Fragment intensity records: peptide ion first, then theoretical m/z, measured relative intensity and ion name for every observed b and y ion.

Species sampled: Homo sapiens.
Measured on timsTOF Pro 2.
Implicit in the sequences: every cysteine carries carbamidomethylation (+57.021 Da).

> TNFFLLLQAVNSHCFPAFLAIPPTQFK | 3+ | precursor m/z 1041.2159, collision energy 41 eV
1193.622|1.00 y21^2,665.382|0.69 y12^2,523.287|0.67 y4,1037.533|0.63 y18^2,510.235|0.52 b4,987.998|0.52 y17^2,1048.583|0.52 b9,896.946|0.50 b15^2
1073.051|0.50 y19^2,849.487|0.49 b7,738.916|0.48 y13^2,1014.598|0.46 y9,901.514|0.45 y8,1146.585|0.41 b20^2,1251.654|0.40 b22^2,1111.067|0.39 b19^2
1137.080|0.37 y20^2,1306.707|0.37 y23^2,1203.127|0.36 b21^2,830.477|0.35 y7,623.319|0.34 b5,620.340|0.33 y5,1250.164|0.31 y22^2,717.393|0.30 y6
945.472|0.30 b16^2,736.403|0.27 b6,977.545|0.26 b8,1476.825|0.25 y13,980.991|0.19 b17^2,1161.667|0.12 y10,1300.180|0.05 b23^2

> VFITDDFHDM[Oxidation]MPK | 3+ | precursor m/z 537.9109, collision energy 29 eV
683.294|1.00 y11^2,756.828|0.81 y12^2,626.752|0.71 y10^2,684.784|0.58 b11^2,518.715|0.45 y8^2,387.667|0.41 y6^2,522.241|0.38 y4,576.303|0.38 b5
360.228|0.38 b3,576.228|0.35 y9^2,1151.450|0.27 y9,637.268|0.27 y5,244.166|0.25 y2,1252.497|0.25 y10,921.396|0.21 y7,1036.423|0.21 y8
774.327|0.20 y6

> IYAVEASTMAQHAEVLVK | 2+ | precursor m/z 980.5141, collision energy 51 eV
359.265|1.00 y3,994.568|0.58 y9,658.413|0.52 y6,587.376|0.48 y5,1313.688|0.43 y12,1125.609|0.41 y10,647.340|0.40 b6,277.155|0.39 b2
1513.768|0.39 y14,576.303|0.35 b5,348.192|0.35 b3,795.472|0.34 y7,1226.656|0.31 y11,447.260|0.30 b4,246.181|0.29 y2,1302.615|0.26 b12
923.531|0.26 y8,1384.725|0.25 y13,1165.556|0.19 b11

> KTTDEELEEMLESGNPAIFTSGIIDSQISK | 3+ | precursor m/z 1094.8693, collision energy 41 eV
724.827|1.00 b12^2,853.875|0.49 b15^2,1525.232|0.49 b28^2,788.933|0.48 y15^2,790.430|0.41 y7,937.920|0.36 b17^2,677.346|0.35 y6,994.462|0.34 b18^2
1047.568|0.31 y10,960.536|0.26 y9,1448.646|0.20 b12,1148.616|0.06 y11,1303.631|0.05 b24^2

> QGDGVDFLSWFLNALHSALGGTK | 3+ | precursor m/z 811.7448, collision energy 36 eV
442.253|1.00 y9^2,989.015|0.96 y18^2,801.425|0.85 y15^2,857.967|0.79 y16^2,457.204|0.72 b5,757.909|0.67 y14^2,931.502|0.58 y17^2,719.299|0.43 b7
633.357|0.27 y7,1068.580|0.18 y11

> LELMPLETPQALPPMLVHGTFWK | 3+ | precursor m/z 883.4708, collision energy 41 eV
356.218|1.00 b3,911.987|0.89 y16^2,775.389|0.80 y6,638.330|0.78 y5,656.847|0.75 y11^2,1081.577|0.68 y19^2,927.486|0.60 b8,487.258|0.53 b4
826.438|0.48 b7,1215.634|0.36 y10,1425.771|0.30 y12,1312.687|0.18 y11